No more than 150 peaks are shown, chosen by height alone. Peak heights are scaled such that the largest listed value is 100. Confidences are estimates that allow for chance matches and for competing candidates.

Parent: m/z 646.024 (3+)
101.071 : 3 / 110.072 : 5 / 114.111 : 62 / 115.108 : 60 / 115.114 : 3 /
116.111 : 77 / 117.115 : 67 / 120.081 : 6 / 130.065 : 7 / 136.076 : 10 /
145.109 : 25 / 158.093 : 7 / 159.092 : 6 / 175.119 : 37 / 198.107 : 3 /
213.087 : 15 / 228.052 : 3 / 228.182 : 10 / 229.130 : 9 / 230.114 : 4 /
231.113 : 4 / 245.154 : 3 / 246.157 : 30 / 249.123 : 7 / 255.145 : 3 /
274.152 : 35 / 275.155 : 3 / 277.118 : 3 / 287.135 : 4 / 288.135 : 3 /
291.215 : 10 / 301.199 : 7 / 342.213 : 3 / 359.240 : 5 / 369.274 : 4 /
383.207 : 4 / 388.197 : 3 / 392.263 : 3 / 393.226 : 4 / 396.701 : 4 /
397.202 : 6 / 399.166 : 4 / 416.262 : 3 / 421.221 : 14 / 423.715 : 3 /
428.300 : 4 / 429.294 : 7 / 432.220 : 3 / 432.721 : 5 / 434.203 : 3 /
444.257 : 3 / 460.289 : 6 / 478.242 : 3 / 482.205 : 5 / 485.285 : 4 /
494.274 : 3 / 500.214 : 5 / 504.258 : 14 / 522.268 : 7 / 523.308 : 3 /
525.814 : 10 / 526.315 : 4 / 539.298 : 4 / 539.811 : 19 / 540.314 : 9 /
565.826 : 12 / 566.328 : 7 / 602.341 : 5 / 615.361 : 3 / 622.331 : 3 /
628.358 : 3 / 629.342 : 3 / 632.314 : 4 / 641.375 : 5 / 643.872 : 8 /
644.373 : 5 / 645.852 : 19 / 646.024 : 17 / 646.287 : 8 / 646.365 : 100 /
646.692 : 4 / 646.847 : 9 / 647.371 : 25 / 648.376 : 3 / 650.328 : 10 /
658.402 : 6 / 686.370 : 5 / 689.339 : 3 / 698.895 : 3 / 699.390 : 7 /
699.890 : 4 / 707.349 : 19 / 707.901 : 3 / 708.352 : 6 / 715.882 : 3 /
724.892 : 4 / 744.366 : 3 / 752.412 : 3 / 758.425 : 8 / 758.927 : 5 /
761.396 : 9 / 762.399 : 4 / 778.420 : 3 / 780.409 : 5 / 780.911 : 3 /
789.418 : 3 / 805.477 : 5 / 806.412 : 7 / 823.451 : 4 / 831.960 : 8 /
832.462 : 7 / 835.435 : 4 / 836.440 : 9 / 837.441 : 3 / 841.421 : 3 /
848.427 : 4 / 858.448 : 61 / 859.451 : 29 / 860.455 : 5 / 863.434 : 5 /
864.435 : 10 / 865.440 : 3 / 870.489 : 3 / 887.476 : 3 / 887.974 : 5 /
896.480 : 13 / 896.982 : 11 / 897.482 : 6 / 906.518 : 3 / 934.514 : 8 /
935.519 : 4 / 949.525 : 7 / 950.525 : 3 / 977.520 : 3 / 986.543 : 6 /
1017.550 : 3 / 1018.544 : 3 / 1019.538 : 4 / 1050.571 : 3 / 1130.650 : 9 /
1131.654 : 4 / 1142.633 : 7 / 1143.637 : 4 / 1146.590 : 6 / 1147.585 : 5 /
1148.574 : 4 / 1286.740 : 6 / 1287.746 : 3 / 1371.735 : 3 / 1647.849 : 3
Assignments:
175.119 y1 +R
246.157 y2 +A
359.240 y3 +I
460.289 y4 +T
761.396 y6 +DW
858.448 y7 +P
1130.650 y8 +K(+144.10)
565.826 y8^2+
615.361 y9^2+ +V
1286.740 y10 +G
643.872 y10^2+
707.901 y11^2+ +Q
758.425 y12^2+ +T
831.960 y13^2+ +F
274.152 b1 +(+144.10)-E
421.221 b2 +F
522.268 b3 +T
650.328 b4 +Q
707.349 b5 +G
806.412 b6 +V
539.811 b7^2+ +K(+144.10)
789.418 b11^2+
158.093 y1-17
229.130 y2-17
342.213 y3-17
628.358 y5-18
629.342 y5-17
744.366 y6-17
841.421 y7-17
698.895 y11-18^2+
699.390 y11-17^2+
823.451 y13-17^2+
504.258 b3-18
632.314 b4-18
689.339 b5-18
780.409 b11-18^2+
393.226 a2
494.274 a3
622.331 a4
778.420 a6
646.024 parent^3+
213.087 PD internal
230.114 TQ internal
231.113 FT-18 internal
249.123 FT internal
287.135 TQG internal
288.135 WT internal
399.166 PDW internal
429.294 GVK(+144.10) internal
434.203 FTQG internal
485.285 K(+144.10)PD internal
500.214 PDWT internal
101.071 Imm-Q
120.081 Imm-F
159.092 Imm-W
145.109 cleaved tag
114.111 tag reporter
115.108 tag reporter
115.114 tag reporter
116.111 tag reporter
117.115 tag reporter
275.155 b1 M+1
540.314 b7^2+ M+1
566.328 y8^2+ M+1
644.373 y10^2+ M+1
699.890 y11-17^2+ M+1
708.352 b5 M+1
758.927 y12^2+ M+1
762.399 y6 M+1
780.911 b11-18^2+ M+1
832.462 y13^2+ M+1
859.451 y7 M+1
860.455 y7 M+2
1131.654 y8 M+1
1287.746 y10 M+1
Ranking:
* (+144.10)-EFTQGVK(+144.10)PDWTIAR [high]
Theoretical neutral mass: 1935.0458 Da
Matched intensity: 64%
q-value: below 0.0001
Protein's organism: Mus musculus
Measured neutral mass: 1935.050 Da
Residues the ladder does not order: D9-W10

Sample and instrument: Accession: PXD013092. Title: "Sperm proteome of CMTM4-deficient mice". The sample is from Mus musculus. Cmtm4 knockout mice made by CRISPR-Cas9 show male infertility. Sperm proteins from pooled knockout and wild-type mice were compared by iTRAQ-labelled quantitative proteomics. Peptides were produced with trypsin as the protease. Mass spectrometer: Q Exactive.